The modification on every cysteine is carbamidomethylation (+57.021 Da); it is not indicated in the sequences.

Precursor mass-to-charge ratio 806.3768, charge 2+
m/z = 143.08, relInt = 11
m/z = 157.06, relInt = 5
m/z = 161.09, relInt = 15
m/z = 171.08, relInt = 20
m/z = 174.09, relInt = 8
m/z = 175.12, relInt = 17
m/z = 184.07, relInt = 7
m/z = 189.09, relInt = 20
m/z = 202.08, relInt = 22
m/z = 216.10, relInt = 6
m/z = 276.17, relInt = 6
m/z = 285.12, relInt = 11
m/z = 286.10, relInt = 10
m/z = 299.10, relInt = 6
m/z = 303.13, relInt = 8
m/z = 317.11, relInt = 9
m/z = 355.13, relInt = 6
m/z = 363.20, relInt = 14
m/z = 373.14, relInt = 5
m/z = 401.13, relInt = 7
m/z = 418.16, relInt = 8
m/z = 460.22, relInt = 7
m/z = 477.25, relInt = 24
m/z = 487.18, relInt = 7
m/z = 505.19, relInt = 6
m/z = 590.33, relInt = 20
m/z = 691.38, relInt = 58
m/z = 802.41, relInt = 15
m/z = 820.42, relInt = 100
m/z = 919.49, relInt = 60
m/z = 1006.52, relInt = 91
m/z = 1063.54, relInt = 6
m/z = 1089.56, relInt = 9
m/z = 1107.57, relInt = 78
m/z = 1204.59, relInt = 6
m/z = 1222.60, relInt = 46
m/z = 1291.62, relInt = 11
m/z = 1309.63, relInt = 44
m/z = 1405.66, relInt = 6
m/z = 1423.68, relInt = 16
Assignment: STNSDTSVETLNSTR
Certainty: near certain, 99%
PTMs: none | Intensity explained: 96% | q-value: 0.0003 | Species: Homo sapiens | Neutral mass: 1610.739 Da | Order not fixed by the main ion series: S1-T2
Explained peaks: a2 = 161.09 | b2-H2O = 171.08 | int NS-CO = 174.09 | y1 = 175.12 | int NS-H2O = 184.07 | b2 = 189.09 | int NS = 202.08 | int TN = 216.10 | y2 = 276.17 | b3-H2O = 285.12 | b3-NH3 = 286.10 | int NSD-H2O = 299.10 | b3 = 303.13 | int NSD = 317.11 | y3 = 363.20 | b4-NH3 = 373.14 | int TNSD = 418.16 | y4-NH3 = 460.22 | y4 = 477.25 | b5-H2O = 487.18 | b5 = 505.19 | y5 = 590.33 | y6 = 691.38 | y7-H2O = 802.41 | y7 = 820.42 | y8 = 919.49 | y9 = 1006.52 | y10-H2O = 1089.56 | y10 = 1107.57 | y11-H2O = 1204.59 | y11 = 1222.60 | y12-H2O = 1291.62 | y12 = 1309.63 | y13-H2O = 1405.66 | y13 = 1423.68

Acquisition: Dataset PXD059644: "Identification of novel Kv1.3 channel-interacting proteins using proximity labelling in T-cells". The specimen is from Homo sapiens. Conditions of this sample: strain: Jurkat clone E6-1; material: cells; medium: RPMI-1640 with 10% FBS. The protease used was trypsin. Note that the instrument was Q Exactive. These are deconvoluted peaks, so an ion of higher charge, the precursor included, can appear at its 1+ m/z.